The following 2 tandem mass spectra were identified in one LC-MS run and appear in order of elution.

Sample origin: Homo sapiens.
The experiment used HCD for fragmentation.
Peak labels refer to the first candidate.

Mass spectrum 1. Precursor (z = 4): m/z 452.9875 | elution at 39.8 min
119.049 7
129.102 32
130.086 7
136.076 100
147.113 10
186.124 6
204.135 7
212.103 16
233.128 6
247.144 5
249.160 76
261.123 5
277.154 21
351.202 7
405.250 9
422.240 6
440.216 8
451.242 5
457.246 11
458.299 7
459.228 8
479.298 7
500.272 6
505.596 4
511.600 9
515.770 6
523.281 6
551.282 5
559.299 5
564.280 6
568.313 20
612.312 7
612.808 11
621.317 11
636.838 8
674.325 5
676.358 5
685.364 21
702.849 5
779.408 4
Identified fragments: y1 = 147.113; y2 = 204.135; y3 = 351.202; y4 = 422.240; y5 = 559.299; y6 = 674.325; y8^2+ = 459.228; y9^2+ = 515.770; y11^2+ = 621.317; y12^2+ = 702.849; b3 = 405.250; b4 = 568.313; b6 = 779.408; y1-H2O = 129.102; y1-NH3 = 130.086; y2-H2O = 186.124; y10-NH3^2+ = 564.280; y11-H2O^2+ = 612.312; y11-NH3^2+ = 612.808; b4-NH3 = 551.282; internal PN = 212.103; internal YP-CO = 233.128; internal YL-CO = 249.160; internal YP = 261.123; internal YL = 277.154; internal YLY = 440.216; imm(Y) = 136.076
Match: KYLYPNIDKDHAFGK
Assignment confidence: very high, 99%
Matched intensity: 80%
Protein match: Signal transducer and activator of transcription 1-alpha/beta (STAT1, P42224)
Observed mass: 1807.921 Da

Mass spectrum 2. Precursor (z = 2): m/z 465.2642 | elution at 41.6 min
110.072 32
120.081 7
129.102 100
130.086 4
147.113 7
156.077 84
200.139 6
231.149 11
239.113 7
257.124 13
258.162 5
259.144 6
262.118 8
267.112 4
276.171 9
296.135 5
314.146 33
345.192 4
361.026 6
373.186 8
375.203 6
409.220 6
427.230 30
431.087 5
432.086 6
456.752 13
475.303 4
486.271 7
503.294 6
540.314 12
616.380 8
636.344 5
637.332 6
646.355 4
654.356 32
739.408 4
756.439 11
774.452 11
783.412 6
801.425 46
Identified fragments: y1 = 156.077; y2 = 257.124; y3 = 314.146; y4 = 427.230; y5 = 540.314; y6 = 654.356; y7 = 801.425; b2 = 276.171; b4 = 503.294; b5 = 616.380; b7 = 774.452; y2-H2O = 239.113; y3-H2O = 296.135; y4-H2O = 409.220; y6-H2O = 636.344; y6-NH3 = 637.332; y7-H2O = 783.412; b2-H2O = 258.162; b2-NH3 = 259.144; b3-NH3 = 373.186; b4-NH3 = 486.271; b7-H2O = 756.439; a4 = 475.303; precursor-NH3^2+ = 456.752; internal FN = 262.118; internal FNI = 375.203; imm(H) = 110.072; imm(F) = 120.081
Match: KFNILGTH
Assignment confidence: very high, 99%
Matched intensity: 73%
Protein match: Signal transducer and activator of transcription 1-alpha/beta (STAT1, P42224)
Observed mass: 928.514 Da